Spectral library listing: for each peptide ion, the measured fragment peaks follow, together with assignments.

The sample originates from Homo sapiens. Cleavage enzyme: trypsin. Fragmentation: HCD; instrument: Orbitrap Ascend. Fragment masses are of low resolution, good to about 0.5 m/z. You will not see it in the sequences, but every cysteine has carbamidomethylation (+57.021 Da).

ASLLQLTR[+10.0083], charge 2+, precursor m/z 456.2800
120.0 -> 12
129.1 -> 6
130.1 -> 5
131.2 -> 9 a2+
136.0 -> 5
143.1 -> 8
147.2 -> 8
159.1 -> 9 b2+
167.1 -> 5 y1-H2O+
169.1 -> 6
173.1 -> 20
175.1 -> 6
181.1 -> 5
183.0 -> 5
185.1 -> 18 y1+
197.1 -> 8
198.1 -> 4
199.2 -> 14
201.1 -> 7
212.1 -> 4
214.1 -> 10
227.2 -> 6
237.1 -> 17
242.2 -> 6
254.1 -> 30 b3-H2O+
255.1 -> 13
260.2 -> 4
265.1 -> 6
268.1 -> 8 y2-H2O+
272.1 -> 12 b3+
279.1 -> 8
286.2 -> 11 y2+
311.1 -> 5
320.8 -> 5 y5++
322.1 -> 18
343.2 -> 7
349.8 -> 8
351.2 -> 6
355.1 -> 6
381.1 -> 5
389.3 -> 8
399.2 -> 26 y3+
419.2 -> 7
438.4 -> 6
447.6 -> 29
465.4 -> 5
484.0 -> 7
489.5 -> 4
496.3 -> 4 b5-NH3+
509.4 -> 11
510.4 -> 11
516.3 -> 23
527.3 -> 84 y4+
531.3 -> 6
534.3 -> 13
605.4 -> 4
615.4 -> 17
625.4 -> 33
640.4 -> 100 y5+
647.4 -> 8
698.5 -> 6
753.5 -> 34 y6+
812.5 -> 5
840.6 -> 16 y7+
Estimated probability: 99%

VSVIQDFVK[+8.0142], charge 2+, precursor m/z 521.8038
120.1 -> 39 immonium F
136.1 -> 45
137.1 -> 20
143.1 -> 12
155.1 -> 17 y1+
157.1 -> 13
159.1 -> 41 a2+
169.1 -> 10 b2-H2O+
185.1 -> 22
187.1 -> 79 b2+
201.1 -> 21
215.1 -> 15
217.1 -> 12
242.1 -> 11
244.0 -> 12
268.1 -> 26 b3-H2O+
279.1 -> 14
300.2 -> 17
301.1 -> 11
357.1 -> 18
369.4 -> 20
387.3 -> 18
391.2 -> 11
401.2 -> 19 y3+
413.1 -> 11
418.0 -> 10
433.9 -> 12
438.3 -> 10
457.3 -> 13
461.5 -> 13
470.2 -> 11
476.3 -> 17
478.2 -> 14
482.5 -> 12
484.5 -> 15
485.6 -> 22
490.3 -> 16
491.4 -> 13
500.2 -> 18
503.5 -> 11
504.2 -> 11
516.3 -> 29 y4+
530.0 -> 11
552.4 -> 13
559.3 -> 12
560.2 -> 18
603.3 -> 16
604.4 -> 12
626.3 -> 14 y5-H2O+
627.4 -> 26 y5-NH3+
630.4 -> 19
642.4 -> 15 b6+
644.4 -> 75 y5+
651.4 -> 22
715.4 -> 10
743.5 -> 14
757.5 -> 100 y6+
764.5 -> 24
814.5 -> 12
828.4 -> 36
856.5 -> 69 y7+
858.5 -> 11
879.6 -> 16
943.5 -> 96 y8+
Estimated probability: 99%

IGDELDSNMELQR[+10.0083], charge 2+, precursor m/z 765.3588
140.0 -> 17
175.1 -> 19
185.1 -> 38 y1+
203.0 -> 24
211.8 -> 20
215.1 -> 28
231.2 -> 24
242.1 -> 35
243.2 -> 41
244.2 -> 23
245.1 -> 20
252.2 -> 27
258.1 -> 18 a3+
270.1 -> 18
286.1 -> 26 b3+
295.0 -> 22
302.0 -> 22
340.4 -> 18
372.0 -> 95
391.2 -> 20
393.2 -> 20
408.1 -> 22
411.2 -> 25
415.2 -> 33 b4+
424.8 -> 23
426.1 -> 52 y3+
443.1 -> 100
451.1 -> 20
468.4 -> 18
471.1 -> 95
500.4 -> 20
514.2 -> 19
521.4 -> 21
541.3 -> 30
543.3 -> 21
555.3 -> 18 y4+
579.3 -> 20
584.2 -> 24
585.3 -> 20
588.3 -> 18
622.1 -> 25
650.4 -> 22
674.3 -> 30
680.6 -> 30 y11++
681.5 -> 19
686.3 -> 24 y5+
712.7 -> 19
722.4 -> 43
737.4 -> 24
747.4 -> 71
748.4 -> 34
799.4 -> 37
819.6 -> 55
870.6 -> 23
887.5 -> 54 y7+
963.6 -> 18
998.5 -> 18
1002.6 -> 93 y8+
1056.5 -> 18
1061.6 -> 18
1097.6 -> 18 y9-H2O+
1115.6 -> 31 y9+
1244.5 -> 23 y10+
1416.7 -> 29 y12+
Estimated probability: 99%

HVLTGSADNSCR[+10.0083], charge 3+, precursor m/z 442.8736
131.0 -> 7
141.1 -> 10
155.2 -> 8
157.2 -> 9
159.1 -> 8
164.2 -> 10
167.1 -> 9
184.4 -> 7
185.1 -> 29 y1+
187.0 -> 7
200.1 -> 8
209.1 -> 47 a2+
230.0 -> 7
237.1 -> 69 b2+
253.2 -> 7
265.0 -> 10
266.1 -> 12
282.2 -> 7
289.3 -> 10 b6-H2O++
299.1 -> 8
304.7 -> 9
310.7 -> 31
313.3 -> 7
322.4 -> 8
324.8 -> 7 b7-H2O++
327.2 -> 15 y2-H2O+
332.2 -> 34 b3-H2O+
345.1 -> 21 y2+
350.2 -> 27 b3+
407.2 -> 7
414.2 -> 12 y3-H2O+
425.2 -> 8
431.2 -> 7
432.2 -> 57 y3+
433.3 -> 30
434.3 -> 7
451.3 -> 18 b4+
470.0 -> 14
490.3 -> 16 b5-H2O+
496.2 -> 8
504.5 -> 8
508.3 -> 28 b5+
509.4 -> 7 b5+ 13C
518.7 -> 14
528.2 -> 14
529.2 -> 35 y4-NH3+
545.3 -> 9
546.3 -> 93 y4+
547.3 -> 9 y4+ 13C
549.5 -> 8
567.3 -> 13
577.3 -> 59 b6-H2O+
578.4 -> 8 b6-H2O+ 13C
595.3 -> 35 b6+ or y11++
626.3 -> 16
643.3 -> 18 y5-H2O+
644.3 -> 41 y5-NH3+
648.3 -> 15 b7-H2O+
660.2 -> 8
661.3 -> 100 y5+
666.5 -> 9 b7+
715.3 -> 8 y6-NH3+
732.3 -> 15 y6+
781.5 -> 13 b8+
Estimated probability: 99%

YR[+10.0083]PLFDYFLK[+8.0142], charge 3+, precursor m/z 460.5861
136.1 -> 40 immonium Y
137.1 -> 22
147.1 -> 4
155.1 -> 17 y1+
183.1 -> 11
201.1 -> 3
211.1 -> 4
233.1 -> 9
250.1 -> 6
251.0 -> 23
256.7 -> 56
261.1 -> 5
263.0 -> 5
267.2 -> 5
268.2 -> 29 y2+
279.0 -> 18
283.1 -> 13
289.6 -> 4
292.2 -> 3
307.7 -> 8
311.2 -> 8
312.2 -> 6
313.1 -> 43 b2-NH3+
314.2 -> 3
329.5 -> 5
330.2 -> 49 b2+
344.2 -> 3 b5++
349.2 -> 7
380.1 -> 3
381.0 -> 3
398.2 -> 3 y3-NH3+
409.2 -> 4
414.5 -> 3
415.3 -> 23 y3+
424.3 -> 3
426.1 -> 30
427.1 -> 11
432.2 -> 3
473.2 -> 7
496.5 -> 3
511.3 -> 5
512.4 -> 53 a4+
513.4 -> 4
527.2 -> 3
539.3 -> 10
540.3 -> 100 b4+
541.3 -> 10 b4+ 13C
577.5 -> 4
578.3 -> 28 y4+
579.2 -> 4 y4+ 13C
590.3 -> 4
608.8 -> 4 y9++
639.4 -> 6
659.4 -> 13 a5+
675.4 -> 4
676.5 -> 3
687.4 -> 11 b5+
692.5 -> 3
693.5 -> 43 y5+
694.3 -> 6 y5+ 13C
730.5 -> 3
802.5 -> 32 b6+
840.5 -> 13 y6+
965.5 -> 4 b7+
Estimated probability: 99%

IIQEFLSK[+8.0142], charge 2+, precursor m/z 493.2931
120.0 -> 21 immonium F
136.1 -> 7
137.1 -> 10 y1-H2O+
143.2 -> 5
155.1 -> 9 y1+
167.1 -> 4
169.1 -> 20
170.1 -> 10
185.1 -> 20
186.1 -> 11
187.1 -> 5
197.1 -> 6
198.1 -> 4
199.1 -> 80 a2+
201.1 -> 6
213.1 -> 4
214.1 -> 4
224.1 -> 5 y2-H2O+
227.1 -> 13 b2+
240.1 -> 5
242.2 -> 27 y2+
258.0 -> 10
277.1 -> 5
355.3 -> 21 b3+ or y3+
371.1 -> 15
386.9 -> 41
388.2 -> 14
389.3 -> 4
390.1 -> 4
405.2 -> 21
419.3 -> 5
436.6 -> 6
472.2 -> 4
475.3 -> 6
484.3 -> 7
490.3 -> 4
500.2 -> 9
501.2 -> 8
502.3 -> 25 y4+
518.3 -> 15
519.3 -> 3
569.4 -> 3
575.4 -> 26
576.3 -> 34
577.3 -> 30
587.4 -> 5
588.3 -> 6
605.4 -> 5
613.3 -> 9 b5-H2O+ or y5-H2O+
631.4 -> 34 y5+
674.4 -> 7
675.4 -> 22
676.4 -> 16
702.4 -> 5
710.5 -> 10
723.5 -> 4
741.4 -> 26 y6-H2O+
742.4 -> 59
743.3 -> 4
759.5 -> 100 y6+
771.5 -> 7
772.5 -> 27
773.5 -> 38
872.6 -> 45 y7+
Estimated probability: 99%